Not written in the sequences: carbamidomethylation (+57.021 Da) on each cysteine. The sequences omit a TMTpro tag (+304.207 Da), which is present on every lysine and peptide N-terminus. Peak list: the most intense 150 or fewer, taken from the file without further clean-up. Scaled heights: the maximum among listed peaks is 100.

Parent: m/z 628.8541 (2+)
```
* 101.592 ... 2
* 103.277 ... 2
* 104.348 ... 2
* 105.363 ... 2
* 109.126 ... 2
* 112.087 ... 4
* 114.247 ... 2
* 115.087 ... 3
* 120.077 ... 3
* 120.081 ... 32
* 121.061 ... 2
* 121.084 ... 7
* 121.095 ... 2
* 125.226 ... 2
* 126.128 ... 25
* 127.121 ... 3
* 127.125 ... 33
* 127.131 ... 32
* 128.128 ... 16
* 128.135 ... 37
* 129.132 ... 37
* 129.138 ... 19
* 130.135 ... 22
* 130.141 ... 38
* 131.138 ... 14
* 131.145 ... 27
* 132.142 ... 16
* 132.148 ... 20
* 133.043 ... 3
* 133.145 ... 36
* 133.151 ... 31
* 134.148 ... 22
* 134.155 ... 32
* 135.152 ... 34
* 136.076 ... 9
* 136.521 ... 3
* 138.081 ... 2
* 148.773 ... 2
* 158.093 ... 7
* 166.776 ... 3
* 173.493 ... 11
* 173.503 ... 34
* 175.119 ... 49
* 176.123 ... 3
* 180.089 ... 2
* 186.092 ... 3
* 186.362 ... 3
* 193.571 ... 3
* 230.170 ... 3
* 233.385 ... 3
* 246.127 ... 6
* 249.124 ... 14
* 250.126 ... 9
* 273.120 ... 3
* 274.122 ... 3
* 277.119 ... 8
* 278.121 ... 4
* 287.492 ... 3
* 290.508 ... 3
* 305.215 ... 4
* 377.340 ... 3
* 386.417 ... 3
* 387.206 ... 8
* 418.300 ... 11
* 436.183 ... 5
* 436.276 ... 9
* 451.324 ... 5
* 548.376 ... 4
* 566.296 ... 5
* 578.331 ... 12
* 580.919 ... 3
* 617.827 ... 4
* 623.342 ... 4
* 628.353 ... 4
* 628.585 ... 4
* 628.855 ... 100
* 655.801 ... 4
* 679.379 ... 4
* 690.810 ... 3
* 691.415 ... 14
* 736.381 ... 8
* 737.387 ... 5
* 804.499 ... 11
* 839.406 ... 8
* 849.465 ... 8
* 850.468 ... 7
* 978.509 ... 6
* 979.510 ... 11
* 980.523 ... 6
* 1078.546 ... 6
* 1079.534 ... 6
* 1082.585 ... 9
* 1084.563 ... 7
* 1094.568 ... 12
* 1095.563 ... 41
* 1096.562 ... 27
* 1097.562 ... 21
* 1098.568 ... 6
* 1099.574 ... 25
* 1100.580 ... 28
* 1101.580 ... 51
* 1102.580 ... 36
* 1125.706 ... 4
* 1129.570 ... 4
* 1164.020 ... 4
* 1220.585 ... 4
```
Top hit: LCILYDR
Assignment confidence: probable, 95%
Runners-up: none found
Matched intensity: 57%
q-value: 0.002
Protein match: Alpha-1-antiproteinase (SERPINA1, P34955)
Residues: 393-399
Precursor neutral mass: 1255.694 Da
Specificity: one end was not made by the enzyme
Annotation:
* 628.855 = parent++
* 175.119 = y1
* 130.141 = reporter
* 129.132 = reporter
* 128.135 = reporter
* 133.145 = reporter
* 135.152 = reporter
* 127.125 = reporter
* 134.155 = reporter
* 127.131 = reporter
* 133.151 = reporter
* 131.145 = reporter
* 126.128 = reporter
* 130.135 = reporter
* 134.148 = reporter
* 132.148 = reporter
* 129.138 = reporter
* 128.128 = reporter
* 132.142 = reporter
* 131.138 = reporter
* 691.415 = b3
* 578.331 = b2
* 418.300 = b1
* 804.499 = b4
* 1082.585 = b6
* 136.076 = imm. Y
* 839.406 = y6
* 387.206 = int(CIL)
* 158.093 = y1-NH3
* 566.296 = y4
* 436.183 = y3-NH3
* 305.215 = tag ion
* 679.379 = y5
* 112.087 = imm. R-NH3
* 273.120 = y2-NH3
* 127.121 = reporter
* 176.123 = y1 isotope
* 133.043 = imm. C(cam)

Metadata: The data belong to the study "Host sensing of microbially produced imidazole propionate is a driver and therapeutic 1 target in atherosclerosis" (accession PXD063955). Species: Mus musculus. The digestion used trypsin. Which instrument and fragmentation? Orbitrap Fusion and HCD.